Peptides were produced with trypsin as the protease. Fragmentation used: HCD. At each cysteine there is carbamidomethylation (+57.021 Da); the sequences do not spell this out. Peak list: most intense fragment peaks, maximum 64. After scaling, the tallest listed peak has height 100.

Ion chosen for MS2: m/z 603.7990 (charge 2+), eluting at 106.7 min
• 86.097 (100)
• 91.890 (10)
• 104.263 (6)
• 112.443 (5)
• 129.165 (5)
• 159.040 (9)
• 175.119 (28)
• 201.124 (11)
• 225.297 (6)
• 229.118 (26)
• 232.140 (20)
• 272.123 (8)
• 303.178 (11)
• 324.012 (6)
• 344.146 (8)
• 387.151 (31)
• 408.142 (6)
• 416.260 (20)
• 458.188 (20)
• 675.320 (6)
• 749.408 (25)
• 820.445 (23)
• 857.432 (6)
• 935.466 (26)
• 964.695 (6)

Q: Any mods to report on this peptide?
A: Yes, modified as follows: carbamylation on the N-terminus.

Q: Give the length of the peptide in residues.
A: The peptide is 9 residues long.

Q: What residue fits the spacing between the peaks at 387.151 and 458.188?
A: The gap comes to 71.037. The residue that fits is alanine (A), residue mass 71.037.

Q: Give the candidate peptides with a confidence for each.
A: [Carbamyl]-DIDAFWLQR, probability 0.99

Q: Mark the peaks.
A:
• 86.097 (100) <imm. L/I>
• 91.890 (10) <?>
• 104.263 (6) <?>
• 112.443 (5) <?>
• 129.165 (5) <?>
• 159.040 (9) <b1>
• 175.119 (28) <y1>
• 201.124 (11) <ID-CO internal>
• 225.297 (6) <?>
• 229.118 (26) <ID internal>
• 232.140 (20) <?>
• 272.123 (8) <b2>
• 303.178 (11) <y2>
• 324.012 (6) <?>
• 344.146 (8) <?>
• 387.151 (31) <b3>
• 408.142 (6) <?>
• 416.260 (20) <y3>
• 458.188 (20) <b4>
• 675.320 (6) <?>
• 749.408 (25) <y5>
• 820.445 (23) <y6>
• 857.432 (6) <?>
• 935.466 (26) <y7>
• 964.695 (6) <?>

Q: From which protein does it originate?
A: U5 small nuclear ribonucleoprotein 200 kDa helicase (SNRNP200, O75643), residues 262 to 270.

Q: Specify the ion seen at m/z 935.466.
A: m/z 935.466 is y7: the last 7 residues (DAFWLQR), charge 1+.